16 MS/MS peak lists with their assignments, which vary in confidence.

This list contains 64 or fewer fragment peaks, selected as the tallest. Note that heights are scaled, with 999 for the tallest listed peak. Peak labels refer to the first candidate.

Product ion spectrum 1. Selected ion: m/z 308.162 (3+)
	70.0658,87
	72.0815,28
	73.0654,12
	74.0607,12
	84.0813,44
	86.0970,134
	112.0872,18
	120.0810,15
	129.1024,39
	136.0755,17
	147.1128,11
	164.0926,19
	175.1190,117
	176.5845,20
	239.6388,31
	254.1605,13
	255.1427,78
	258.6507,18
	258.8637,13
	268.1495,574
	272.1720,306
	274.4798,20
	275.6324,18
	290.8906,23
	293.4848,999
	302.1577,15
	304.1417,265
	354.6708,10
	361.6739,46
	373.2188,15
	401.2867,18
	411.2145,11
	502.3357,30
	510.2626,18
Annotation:
mz,ion
175.1190,y1
272.1720,y2
354.6708,y6^2
411.2145,y7^2
274.4798,y7^3
254.1605,y2-H2O
255.1427,y2-NH3
74.0607,a1
302.1577,prec-H2O^3
70.0658,imm P
72.0815,imm V
86.0970,imm L/I
112.0872,imm R-NH3
Candidate peptides: {"TLLVADPR and a calcium ion in place of two protons (+37.947 Da), position not fixed by the fragments": "90%"}
Neutral mass: 921.464 Da

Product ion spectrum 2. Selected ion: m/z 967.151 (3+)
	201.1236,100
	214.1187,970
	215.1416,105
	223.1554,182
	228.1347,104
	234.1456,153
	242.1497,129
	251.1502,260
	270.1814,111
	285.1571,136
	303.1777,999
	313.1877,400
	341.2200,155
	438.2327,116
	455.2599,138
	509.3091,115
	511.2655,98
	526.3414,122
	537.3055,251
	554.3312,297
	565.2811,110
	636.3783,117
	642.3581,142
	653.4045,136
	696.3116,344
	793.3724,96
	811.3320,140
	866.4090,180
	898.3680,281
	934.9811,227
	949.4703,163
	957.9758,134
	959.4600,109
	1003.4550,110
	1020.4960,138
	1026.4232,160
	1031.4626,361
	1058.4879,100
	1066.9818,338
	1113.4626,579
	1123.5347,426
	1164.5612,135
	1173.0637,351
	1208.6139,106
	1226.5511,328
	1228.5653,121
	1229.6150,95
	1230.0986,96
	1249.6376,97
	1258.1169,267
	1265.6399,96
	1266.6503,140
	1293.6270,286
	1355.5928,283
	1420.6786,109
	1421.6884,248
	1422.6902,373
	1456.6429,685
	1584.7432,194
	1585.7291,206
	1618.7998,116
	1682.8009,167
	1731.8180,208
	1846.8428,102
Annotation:
mz,ion
303.1777,y2
565.2811,y4
696.3116,y5
811.3320,y6
898.3680,y7
1026.4232,y8
1113.4626,y9
1226.5511,y10
1355.5928,y11
1456.6429,y12
1584.7432,y13
1731.8180,y14
866.4090,y14^2
1846.8428,y15
1031.4626,y18^2
1066.9818,y19^2
1123.5347,y20^2
1173.0637,y21^2
1229.6150,y22^2
1258.1169,y23^2
1293.6270,y24^2
214.1187,b2
313.1877,b3
554.3312,b6
653.4045,b7
1058.4879,y19-NH3^2
1164.5612,y21-NH3^2
537.3055,b6-NH3
636.3783,b7-NH3
201.1236,int. LS
228.1347,int. VAG
242.1497,int. AGL
270.1814,int. GLV
285.1571,int. NVA
341.2200,int. VAGL
Candidate peptides: {"VNVAGLVLAGSADFKTELSQSDMFDQR selected as M+1": "99%"}
Monoisotopic mass: 2897.4229 Da | Matched intensity: 70% | Neutral mass: 2898.431 Da (M+1 peak)

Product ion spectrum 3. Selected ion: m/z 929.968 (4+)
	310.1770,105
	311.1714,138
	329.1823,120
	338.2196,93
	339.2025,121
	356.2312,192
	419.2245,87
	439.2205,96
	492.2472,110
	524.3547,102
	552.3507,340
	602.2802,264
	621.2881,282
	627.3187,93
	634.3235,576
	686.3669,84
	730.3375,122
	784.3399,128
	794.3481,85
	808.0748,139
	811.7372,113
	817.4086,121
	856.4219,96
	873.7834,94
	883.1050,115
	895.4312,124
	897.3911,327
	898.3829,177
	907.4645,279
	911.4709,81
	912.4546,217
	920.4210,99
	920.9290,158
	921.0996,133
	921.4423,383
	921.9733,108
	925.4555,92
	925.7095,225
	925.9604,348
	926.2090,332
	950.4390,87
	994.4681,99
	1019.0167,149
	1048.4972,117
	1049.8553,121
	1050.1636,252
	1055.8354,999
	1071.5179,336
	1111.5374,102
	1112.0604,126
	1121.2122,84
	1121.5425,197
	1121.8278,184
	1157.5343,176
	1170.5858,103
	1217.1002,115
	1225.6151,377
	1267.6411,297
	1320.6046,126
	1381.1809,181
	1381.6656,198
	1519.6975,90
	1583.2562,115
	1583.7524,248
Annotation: none made
Candidate peptides: unknown
Neutral mass: 3715.843 Da

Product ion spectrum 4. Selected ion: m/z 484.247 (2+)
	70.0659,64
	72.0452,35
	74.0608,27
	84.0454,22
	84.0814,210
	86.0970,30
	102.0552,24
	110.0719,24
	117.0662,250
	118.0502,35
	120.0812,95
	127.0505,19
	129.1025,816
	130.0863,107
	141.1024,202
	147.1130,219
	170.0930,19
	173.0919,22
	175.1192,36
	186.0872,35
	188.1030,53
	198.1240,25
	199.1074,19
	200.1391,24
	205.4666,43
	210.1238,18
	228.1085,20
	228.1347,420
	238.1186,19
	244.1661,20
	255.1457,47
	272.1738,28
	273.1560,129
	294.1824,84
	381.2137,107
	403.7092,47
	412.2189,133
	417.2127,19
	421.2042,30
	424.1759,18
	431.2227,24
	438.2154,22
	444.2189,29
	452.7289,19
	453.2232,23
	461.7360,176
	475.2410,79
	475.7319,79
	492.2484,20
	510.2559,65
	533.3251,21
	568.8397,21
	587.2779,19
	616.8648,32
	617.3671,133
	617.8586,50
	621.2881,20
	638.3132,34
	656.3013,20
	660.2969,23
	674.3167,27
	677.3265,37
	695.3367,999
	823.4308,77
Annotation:
mz,ion
147.1130,y1
294.1824,y2
381.2137,y3
510.2559,y4
638.3132,y5
695.3367,y6
823.4308,y7
412.2189,y7^2
273.1560,b2
587.2779,b5
674.3167,b6
129.1025,y1-H2O
130.0863,y1-NH3
492.2484,y4-H2O
621.2881,y5-NH3
677.3265,y6-H2O
403.7092,y7-NH3^2
255.1457,b2-H2O
656.3013,b6-H2O
117.0662,a1
475.2410,prec-H2O^2
475.7319,prec-NH3^2
186.0872,int. GQ
84.0454,imm E-H2O
84.0814,imm K-NH3
102.0552,imm E
120.0812,imm F
Candidate peptides: {"[Carbamidomethyl]-SKGQESFK": "85%"}
Monoisotopic mass: 966.4771 Da | Matched intensity: 67% | Neutral mass: 966.479 Da

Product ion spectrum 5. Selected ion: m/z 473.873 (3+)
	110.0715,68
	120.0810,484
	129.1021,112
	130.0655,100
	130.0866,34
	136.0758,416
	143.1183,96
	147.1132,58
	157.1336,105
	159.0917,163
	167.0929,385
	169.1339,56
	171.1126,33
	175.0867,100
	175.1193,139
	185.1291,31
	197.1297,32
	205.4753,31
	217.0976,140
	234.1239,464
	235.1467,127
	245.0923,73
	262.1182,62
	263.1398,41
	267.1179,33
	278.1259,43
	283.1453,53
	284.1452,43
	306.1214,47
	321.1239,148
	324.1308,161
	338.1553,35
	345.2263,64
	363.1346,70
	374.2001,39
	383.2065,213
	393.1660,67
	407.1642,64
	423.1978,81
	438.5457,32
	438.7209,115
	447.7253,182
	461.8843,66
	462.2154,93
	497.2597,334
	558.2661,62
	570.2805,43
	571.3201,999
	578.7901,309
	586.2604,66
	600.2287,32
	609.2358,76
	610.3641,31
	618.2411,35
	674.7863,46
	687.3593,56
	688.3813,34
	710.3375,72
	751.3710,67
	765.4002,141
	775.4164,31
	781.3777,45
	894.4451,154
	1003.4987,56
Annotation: none made
Candidate peptides: no reliable match
Neutral mass: 1418.597 Da

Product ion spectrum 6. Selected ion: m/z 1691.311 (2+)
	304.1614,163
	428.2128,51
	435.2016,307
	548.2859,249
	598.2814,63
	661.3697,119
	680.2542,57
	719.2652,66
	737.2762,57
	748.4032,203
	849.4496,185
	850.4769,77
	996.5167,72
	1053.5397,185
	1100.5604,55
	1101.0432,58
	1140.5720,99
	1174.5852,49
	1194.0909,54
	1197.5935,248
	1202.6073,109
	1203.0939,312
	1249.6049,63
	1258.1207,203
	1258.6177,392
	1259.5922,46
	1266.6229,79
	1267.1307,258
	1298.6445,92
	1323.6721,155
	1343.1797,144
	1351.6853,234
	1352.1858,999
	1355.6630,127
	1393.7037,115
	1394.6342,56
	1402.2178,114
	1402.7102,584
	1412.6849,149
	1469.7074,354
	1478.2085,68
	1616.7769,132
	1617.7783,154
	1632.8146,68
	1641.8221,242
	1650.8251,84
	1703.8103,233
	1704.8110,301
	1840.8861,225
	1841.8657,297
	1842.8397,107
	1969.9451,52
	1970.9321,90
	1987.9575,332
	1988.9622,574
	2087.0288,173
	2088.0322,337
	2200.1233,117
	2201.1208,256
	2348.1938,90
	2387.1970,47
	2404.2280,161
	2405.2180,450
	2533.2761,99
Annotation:
mz,ion
304.1614,y2
435.2016,y3
548.2859,y4
661.3697,y5
748.4032,y6
849.4496,y7
996.5167,y8
1053.5397,y9
1140.5720,y10
1197.5935,y11
1298.6445,y12
1355.6630,y13
1412.6849,y14
1469.7074,y15
1616.7769,y16
1703.8103,y17
1840.8861,y18
1987.9575,y19
2087.0288,y20
1100.5604,y21^2
1202.6073,y23^2
1266.6229,y24^2
1351.6853,y26^2
428.2128,b4
680.2542,b6
737.2762,b7
1970.9321,y19-NH3
1194.0909,y23-NH3^2
1258.1207,y24-NH3^2
719.2652,b7-H2O
1258.6177,y24-NH3^2 iso1
1617.7783,y16 iso1
1704.8110,y17 iso1
1988.9622,y19 iso1
2088.0322,y20 iso1
Candidate peptides: {"LADQC[Trioxidation]TGLQGFLVFHSFGGGTGSGFTSLLMER": "90%"}
Monoisotopic mass: 3380.5806 Da | Matched intensity: 55% | Neutral mass: 3380.607 Da

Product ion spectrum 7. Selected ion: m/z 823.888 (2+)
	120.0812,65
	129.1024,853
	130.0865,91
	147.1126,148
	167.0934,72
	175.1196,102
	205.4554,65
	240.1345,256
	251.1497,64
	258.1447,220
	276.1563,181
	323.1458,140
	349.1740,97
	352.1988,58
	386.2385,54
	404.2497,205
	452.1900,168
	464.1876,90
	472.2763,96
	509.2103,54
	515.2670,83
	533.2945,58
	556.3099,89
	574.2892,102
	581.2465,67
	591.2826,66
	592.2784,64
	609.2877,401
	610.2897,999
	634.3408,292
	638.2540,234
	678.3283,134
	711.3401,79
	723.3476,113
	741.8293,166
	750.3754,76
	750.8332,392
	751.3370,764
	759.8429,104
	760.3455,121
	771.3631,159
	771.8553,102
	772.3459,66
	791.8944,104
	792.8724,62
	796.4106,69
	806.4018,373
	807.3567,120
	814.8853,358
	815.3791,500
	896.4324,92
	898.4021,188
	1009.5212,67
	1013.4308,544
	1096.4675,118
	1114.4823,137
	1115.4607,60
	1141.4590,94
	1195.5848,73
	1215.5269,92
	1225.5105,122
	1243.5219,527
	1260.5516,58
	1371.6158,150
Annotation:
mz,ion
147.1126,y1
276.1563,y2
404.2497,y3
533.2945,y4
634.3408,y5
896.4324,y7
1009.5212,y8
1195.5848,y10
323.1458,b2
452.1900,b3
509.2103,b4
638.2540,b5
751.3370,b6
898.4021,b7
1013.4308,b8
1114.4823,b9
1243.5219,b10
1371.6158,b11
750.8332,b12^2
129.1024,y1-H2O
130.0865,y1-NH3
258.1447,y2-H2O
386.2385,y3-H2O
1096.4675,b9-H2O
1225.5105,b10-H2O
741.8293,b12-H2O^2
167.0934,a1
1215.5269,a10
814.8853,prec-H2O^2
815.3791,prec-NH3^2
120.0812,imm F
Candidate peptides: {"[Carbamidomethyl]-HQEGEIFDTEKEK": "70%"}
Neutral mass: 1645.761 Da

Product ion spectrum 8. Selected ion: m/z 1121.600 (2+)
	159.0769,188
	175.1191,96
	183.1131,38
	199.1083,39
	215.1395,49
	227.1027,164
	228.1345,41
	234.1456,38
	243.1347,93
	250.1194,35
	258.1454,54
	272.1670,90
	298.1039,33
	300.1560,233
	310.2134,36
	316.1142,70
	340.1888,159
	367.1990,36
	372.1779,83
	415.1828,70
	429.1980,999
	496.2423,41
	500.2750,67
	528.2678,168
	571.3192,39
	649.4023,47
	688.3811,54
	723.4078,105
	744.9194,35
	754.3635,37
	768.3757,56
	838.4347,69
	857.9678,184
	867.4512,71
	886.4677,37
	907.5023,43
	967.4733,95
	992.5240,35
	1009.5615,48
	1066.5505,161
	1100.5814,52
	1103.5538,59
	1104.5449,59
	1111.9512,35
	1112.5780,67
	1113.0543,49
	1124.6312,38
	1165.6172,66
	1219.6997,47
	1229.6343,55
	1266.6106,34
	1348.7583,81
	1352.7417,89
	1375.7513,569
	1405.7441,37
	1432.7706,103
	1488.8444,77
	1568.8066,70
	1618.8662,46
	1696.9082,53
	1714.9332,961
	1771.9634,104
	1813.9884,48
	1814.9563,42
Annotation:
mz,ion
367.1990,y3
496.2423,y4
723.4078,y6
838.4347,y7
967.4733,y8
1066.5505,y9
1165.6172,y10
1375.7513,y12
688.3811,y12^2
1488.8444,y13
744.9194,y13^2
1714.9332,y15
857.9678,y15^2
1813.9884,y16
907.5023,y16^2
300.1560,b2
429.1980,b3
528.2678,b4
754.3635,b6
867.4512,b7
1696.9082,y15-H2O
500.2750,a4
199.1083,int. PE-CO
215.1395,int. EL-CO
227.1027,int. PE
243.1347,int. EL
310.2134,int. PLV
340.1888,int. PEL
Candidate peptides: {"[Carbamidomethyl]-IEEVPELPLVVEDKVEGYK": "75%"}
Neutral mass: 2241.185 Da

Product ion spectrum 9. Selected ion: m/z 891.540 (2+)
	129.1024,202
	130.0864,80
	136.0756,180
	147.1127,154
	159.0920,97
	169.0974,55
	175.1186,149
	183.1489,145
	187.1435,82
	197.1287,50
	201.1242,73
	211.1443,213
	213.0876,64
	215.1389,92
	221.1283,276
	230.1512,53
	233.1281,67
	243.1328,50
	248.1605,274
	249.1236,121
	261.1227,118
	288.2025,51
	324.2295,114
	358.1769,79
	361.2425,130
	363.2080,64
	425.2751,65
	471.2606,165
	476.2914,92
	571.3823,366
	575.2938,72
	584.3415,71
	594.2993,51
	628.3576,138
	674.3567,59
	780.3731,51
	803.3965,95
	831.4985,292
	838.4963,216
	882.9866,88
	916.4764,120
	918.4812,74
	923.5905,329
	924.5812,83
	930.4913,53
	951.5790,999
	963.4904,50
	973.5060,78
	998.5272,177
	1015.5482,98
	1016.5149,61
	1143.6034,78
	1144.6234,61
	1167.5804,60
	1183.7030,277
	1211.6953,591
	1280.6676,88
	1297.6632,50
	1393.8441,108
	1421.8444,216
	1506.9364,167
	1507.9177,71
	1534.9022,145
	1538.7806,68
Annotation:
mz,ion
147.1127,y1
248.1605,y2
361.2425,y3
571.3823,y5
831.4985,y7
628.3576,b5
838.4963,b7
951.5790,b8
476.2914,b8^2
1211.6953,b10
1421.8444,b12
1534.9022,b13
129.1024,y1-H2O
130.0864,y1-NH3
230.1512,y2-H2O
1183.7030,a10
1393.8441,a12
169.0974,int. AP
183.1489,int. PL-CO
187.1435,int. IT-CO
197.1287,int. PV
211.1443,int. PL
215.1389,int. IT
233.1281,int. PY-CO
261.1227,int. PY
324.2295,int. PLI
358.1769,int. PYP
425.2751,int. PLIT
471.2606,int. IPYP
584.3415,int. PLIPY
136.0756,imm Y
Candidate peptides: {"[Carbamidomethyl]-RFPVAPLIPYPLITK": "30%"}
Neutral mass: 1781.065 Da

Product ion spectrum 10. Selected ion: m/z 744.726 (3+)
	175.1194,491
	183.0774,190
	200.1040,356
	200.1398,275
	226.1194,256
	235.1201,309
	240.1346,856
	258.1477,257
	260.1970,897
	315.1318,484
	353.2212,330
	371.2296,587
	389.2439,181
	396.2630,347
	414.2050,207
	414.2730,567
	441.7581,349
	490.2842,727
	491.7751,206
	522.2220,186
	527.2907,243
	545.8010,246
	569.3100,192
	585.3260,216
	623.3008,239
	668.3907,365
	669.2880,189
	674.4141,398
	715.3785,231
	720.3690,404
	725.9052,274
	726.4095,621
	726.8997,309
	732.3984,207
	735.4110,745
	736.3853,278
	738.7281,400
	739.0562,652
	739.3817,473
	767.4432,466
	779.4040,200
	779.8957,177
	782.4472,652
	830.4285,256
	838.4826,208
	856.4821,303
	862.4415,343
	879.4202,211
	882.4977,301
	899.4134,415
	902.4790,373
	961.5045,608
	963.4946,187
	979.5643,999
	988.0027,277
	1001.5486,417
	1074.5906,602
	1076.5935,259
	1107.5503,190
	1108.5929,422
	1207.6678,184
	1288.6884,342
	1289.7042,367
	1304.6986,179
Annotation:
mz,ion
260.1970,y2
389.2439,y3
674.4141,y6
882.4977,y8
441.7581,y8^2
979.5643,y9
490.2842,y9^2
1108.5929,y10
1207.6678,y11
668.3907,y12^2
725.9052,y13^2
782.4472,y14^2
988.0027,y17^2
258.1477,b2
371.2296,b3
522.2220,b4
669.2880,b5
779.8957,b13^2
545.8010,y10-H2O^2
240.1346,b2-H2O
353.2212,b3-H2O
1107.5503,b9-NH3
738.7281,prec-H2O^3
739.0562,prec-NH3^3
235.1201,int. PH
Candidate peptides: {"EKLC[Trioxidation]FLDKVEPHATIAEIK": "90%"}
Monoisotopic mass: 2231.1508 Da | Matched intensity: 44% | Neutral mass: 2231.156 Da

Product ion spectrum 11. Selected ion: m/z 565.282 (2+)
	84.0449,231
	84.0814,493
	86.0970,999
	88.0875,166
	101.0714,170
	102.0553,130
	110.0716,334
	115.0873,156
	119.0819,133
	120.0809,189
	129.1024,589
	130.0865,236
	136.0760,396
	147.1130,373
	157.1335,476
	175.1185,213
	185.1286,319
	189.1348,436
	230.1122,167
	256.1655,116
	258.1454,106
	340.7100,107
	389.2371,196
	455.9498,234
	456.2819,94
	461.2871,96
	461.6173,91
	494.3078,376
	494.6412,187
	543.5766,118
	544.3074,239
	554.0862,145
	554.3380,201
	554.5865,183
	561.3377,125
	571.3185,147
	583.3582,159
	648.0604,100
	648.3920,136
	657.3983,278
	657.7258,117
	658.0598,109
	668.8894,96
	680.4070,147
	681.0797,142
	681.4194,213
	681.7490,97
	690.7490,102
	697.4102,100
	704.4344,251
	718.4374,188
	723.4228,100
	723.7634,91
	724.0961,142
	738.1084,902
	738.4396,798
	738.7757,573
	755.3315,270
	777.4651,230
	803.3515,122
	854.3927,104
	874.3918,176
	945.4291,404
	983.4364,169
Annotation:
mz,ion
147.1130,y1
803.3515,y7
874.3918,y8
945.4291,y9
185.1286,b2
256.1655,b3
755.3315,b8
983.4364,b10
129.1024,y1-H2O
130.0865,y1-NH3
258.1454,y2-H2O
157.1335,a2
84.0449,imm E-H2O
84.0814,imm K-NH3
86.0970,imm L/I
102.0553,imm E
136.0760,imm Y
Candidate peptides: {"ALAAAGYDVEK with a sodium ion in place of a proton (+21.982 Da); the site is not settled": "90%"}
Neutral mass: 1128.549 Da

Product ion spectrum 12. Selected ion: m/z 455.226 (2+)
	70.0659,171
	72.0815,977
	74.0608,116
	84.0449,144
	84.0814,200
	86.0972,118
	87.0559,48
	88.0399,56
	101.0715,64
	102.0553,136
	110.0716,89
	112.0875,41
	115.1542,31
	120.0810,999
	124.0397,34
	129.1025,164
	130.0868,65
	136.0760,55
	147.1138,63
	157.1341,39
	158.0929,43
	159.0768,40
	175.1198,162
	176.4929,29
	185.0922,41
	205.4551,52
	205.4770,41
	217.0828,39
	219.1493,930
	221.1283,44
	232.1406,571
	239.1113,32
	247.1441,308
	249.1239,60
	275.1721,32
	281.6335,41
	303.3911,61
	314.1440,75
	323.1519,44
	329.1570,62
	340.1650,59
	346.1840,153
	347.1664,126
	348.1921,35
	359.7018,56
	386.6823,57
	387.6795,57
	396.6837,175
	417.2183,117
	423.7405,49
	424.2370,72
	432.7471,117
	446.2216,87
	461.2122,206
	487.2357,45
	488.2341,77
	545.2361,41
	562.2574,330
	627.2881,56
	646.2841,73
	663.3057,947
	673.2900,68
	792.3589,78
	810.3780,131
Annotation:
mz,ion
175.1198,y1
232.1406,y2
347.1664,y3
461.2122,y4
562.2574,y5
281.6335,y5^2
663.3057,y6
810.3780,y7
247.1441,b2
348.1921,b3
158.0929,y1-NH3
329.1570,y3-H2O
545.2361,y5-NH3
646.2841,y6-NH3
323.1519,y6-H2O^2
792.3589,y7-H2O
396.6837,y7-H2O^2
219.1493,a2
446.2216,prec-H2O^2
221.1283,int. FT-CO
249.1239,int. FT
72.0815,imm V
74.0608,imm T
87.0559,imm N
112.0875,imm R-NH3
120.0810,imm F
Candidate peptides: {"VFTTNN[Deamidated]GR": "90%", "VFTTN[Deamidated]NGR": "10%"}
The peaks do not settle the modification site.
Monoisotopic mass: 908.4352 Da | Matched intensity: 70% | Neutral mass: 908.437 Da

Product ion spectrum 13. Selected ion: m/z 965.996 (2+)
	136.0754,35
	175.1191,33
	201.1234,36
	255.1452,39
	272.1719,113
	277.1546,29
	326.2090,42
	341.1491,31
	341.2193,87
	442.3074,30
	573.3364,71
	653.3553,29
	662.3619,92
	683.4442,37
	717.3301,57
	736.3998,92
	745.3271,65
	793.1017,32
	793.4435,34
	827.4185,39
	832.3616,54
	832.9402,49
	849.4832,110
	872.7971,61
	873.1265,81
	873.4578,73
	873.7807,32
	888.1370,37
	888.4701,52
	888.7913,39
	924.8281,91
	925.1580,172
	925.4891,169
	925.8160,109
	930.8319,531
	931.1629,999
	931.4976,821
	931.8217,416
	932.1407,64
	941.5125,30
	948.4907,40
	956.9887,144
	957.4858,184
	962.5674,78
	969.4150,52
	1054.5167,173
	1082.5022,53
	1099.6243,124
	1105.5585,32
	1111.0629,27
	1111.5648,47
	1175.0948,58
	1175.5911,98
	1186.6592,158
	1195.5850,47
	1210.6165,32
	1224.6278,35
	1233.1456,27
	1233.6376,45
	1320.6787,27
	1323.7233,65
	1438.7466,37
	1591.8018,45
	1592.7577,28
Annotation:
mz,ion
175.1191,y1
272.1719,y2
573.3364,y5
736.3998,y6
849.4832,y7
962.5674,y8
1099.6243,y9
1186.6592,y10
1323.7233,y11
662.3619,y11^2
1438.7466,y12
745.3271,b7
832.3616,b8
969.4150,b9
1082.5022,b10
1195.5850,b11
255.1452,y2-NH3
653.3553,y11-H2O^2
717.3301,a7
956.9887,prec-H2O^2
957.4858,prec-NH3^2
136.0754,imm Y
Candidate peptides: {"LN[Ammonia-loss]GPQDHSHLLYSTIPR": "45%", "LNGPQ[Ammonia-loss]DHSHLLYSTIPR": "25%"}
The peaks do not settle the modification site.
Neutral mass: 1929.977 Da

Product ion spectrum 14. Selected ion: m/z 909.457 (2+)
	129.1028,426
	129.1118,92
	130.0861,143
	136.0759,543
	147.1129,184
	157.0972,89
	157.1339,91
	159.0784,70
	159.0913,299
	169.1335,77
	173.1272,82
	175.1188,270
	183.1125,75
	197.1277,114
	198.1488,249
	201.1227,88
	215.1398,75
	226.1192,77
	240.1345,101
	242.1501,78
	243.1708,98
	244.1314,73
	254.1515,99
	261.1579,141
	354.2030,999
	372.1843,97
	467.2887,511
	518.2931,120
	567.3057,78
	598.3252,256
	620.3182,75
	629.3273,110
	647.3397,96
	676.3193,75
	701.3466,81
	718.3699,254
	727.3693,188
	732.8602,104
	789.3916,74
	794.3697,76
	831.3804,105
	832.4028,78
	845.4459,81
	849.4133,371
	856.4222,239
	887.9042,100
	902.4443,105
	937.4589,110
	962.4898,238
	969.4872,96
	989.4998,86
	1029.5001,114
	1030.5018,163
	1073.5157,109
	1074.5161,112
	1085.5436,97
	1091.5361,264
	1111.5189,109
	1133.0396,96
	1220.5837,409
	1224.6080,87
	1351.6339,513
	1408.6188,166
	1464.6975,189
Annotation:
mz,ion
147.1129,y1
261.1579,y2
518.2931,y4
647.3397,y5
718.3699,y6
849.4133,y7
962.4898,y8
1091.5361,y9
1220.5837,y10
598.3252,b5
727.3693,b6
856.4222,b7
969.4872,b8
129.1028,y1-H2O
130.0861,y1-NH3
244.1314,y2-NH3
372.1843,y3-H2O
629.3273,y5-H2O
701.3466,y6-NH3
832.4028,y7-NH3
1073.5157,y9-H2O
1074.5161,y9-NH3
Candidate peptides: {"LIQ[Ammonia-loss]LM[Oxidation]EEIMAEKENK": "70%"}
Neutral mass: 1816.899 Da

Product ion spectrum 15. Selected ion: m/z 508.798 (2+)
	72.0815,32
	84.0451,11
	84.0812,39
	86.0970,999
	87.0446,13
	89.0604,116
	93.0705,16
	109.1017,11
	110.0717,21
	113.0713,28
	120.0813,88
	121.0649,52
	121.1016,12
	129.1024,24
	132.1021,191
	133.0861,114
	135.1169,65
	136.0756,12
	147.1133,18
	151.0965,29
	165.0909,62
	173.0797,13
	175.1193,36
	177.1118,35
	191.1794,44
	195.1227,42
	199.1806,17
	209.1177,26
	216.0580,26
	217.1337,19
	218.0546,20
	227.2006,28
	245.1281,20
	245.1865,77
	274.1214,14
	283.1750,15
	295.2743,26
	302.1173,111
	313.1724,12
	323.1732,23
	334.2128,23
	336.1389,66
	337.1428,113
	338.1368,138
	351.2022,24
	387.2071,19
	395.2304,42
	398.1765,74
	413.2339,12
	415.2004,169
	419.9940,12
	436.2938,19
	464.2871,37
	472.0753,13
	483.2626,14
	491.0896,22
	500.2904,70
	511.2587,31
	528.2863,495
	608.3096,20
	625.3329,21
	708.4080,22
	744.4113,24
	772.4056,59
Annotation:
mz,ion
132.1021,y1
245.1865,y2
302.1173,b2
415.2004,b3
528.2863,b4
625.3329,b5
772.4056,b6
351.2022,b3-CH4SO
464.2871,b4-CH4SO
708.4080,b6-CH4SO
274.1214,a2
387.2071,a3
500.2904,a4
744.4113,a6
217.1337,int. PF-CO
245.1281,int. PF
86.0970,imm L/I
120.0813,imm F
Candidate peptides: {"[Carbamidomethyl]-M[Oxidation]PIIPFLL": "65%"}
Neutral mass: 1015.581 Da

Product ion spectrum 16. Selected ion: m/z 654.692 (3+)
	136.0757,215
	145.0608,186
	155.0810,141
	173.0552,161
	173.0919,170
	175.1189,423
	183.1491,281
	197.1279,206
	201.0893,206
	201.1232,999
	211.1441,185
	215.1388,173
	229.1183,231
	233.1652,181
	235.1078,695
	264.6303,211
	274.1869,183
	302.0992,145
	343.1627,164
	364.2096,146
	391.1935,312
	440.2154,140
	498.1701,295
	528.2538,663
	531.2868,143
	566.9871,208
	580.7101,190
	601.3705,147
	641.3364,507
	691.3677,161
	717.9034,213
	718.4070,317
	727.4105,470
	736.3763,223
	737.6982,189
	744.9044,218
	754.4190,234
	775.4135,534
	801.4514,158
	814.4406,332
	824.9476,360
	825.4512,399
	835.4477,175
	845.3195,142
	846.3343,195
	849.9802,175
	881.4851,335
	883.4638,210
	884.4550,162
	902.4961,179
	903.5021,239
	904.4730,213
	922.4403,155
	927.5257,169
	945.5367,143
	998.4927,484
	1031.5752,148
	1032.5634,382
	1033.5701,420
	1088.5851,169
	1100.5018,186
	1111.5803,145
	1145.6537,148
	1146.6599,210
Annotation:
mz,ion
175.1189,y1
274.1869,y2
531.2868,y4
727.4105,y6
364.2096,y6^2
814.4406,y7
927.5257,y8
775.4135,y14^2
824.9476,y15^2
881.4851,y16^2
201.0893,b2
922.4403,b9
173.0919,a2
825.4512,y15^2 iso1
Candidate peptides: {"EALVDTLTGILSPVQEVR with a sodium ion in place of a proton (+21.982 Da) (unlocalised)": "90%"}
Neutral mass: 1961.054 Da

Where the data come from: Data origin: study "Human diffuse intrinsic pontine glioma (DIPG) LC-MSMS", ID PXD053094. Origin (species): Homo sapiens. Sample details: material: anti-Flag immunoprecipitate from whole-cell lysate; extract: Flag affinity pull-down, SDS-PAGE gel bands. Digestion was done with trypsin. Recorded with HCD fragmentation (instrument: Q Exactive HF).